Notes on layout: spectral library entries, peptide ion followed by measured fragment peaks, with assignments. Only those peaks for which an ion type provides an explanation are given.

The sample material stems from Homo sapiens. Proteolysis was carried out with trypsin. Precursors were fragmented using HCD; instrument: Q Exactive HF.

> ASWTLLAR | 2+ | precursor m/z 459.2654
131.082 18 = a2
159.077 22 = b2
159.093 94 = immonium W
175.120 37 = y1
359.241 33 = y3
371.718 19 = y6-NH3 2+
472.327 49 = y4
573.375 100 = y5
759.454 34 = y6
Certainty: 99%

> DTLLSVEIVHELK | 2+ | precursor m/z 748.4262
102.056 22 = immonium E
110.072 34 = immonium H
129.103 38 = y1-H2O
130.087 23 = y1-NH3
147.113 43 = y1
217.082 38 = b2
312.156 100 = b3-H2O
330.167 50 = b3
526.301 33 = y4
867.494 37 = y7
966.566 26 = y8
1053.599 89 = y9
1166.685 33 = y10
Certainty: 99%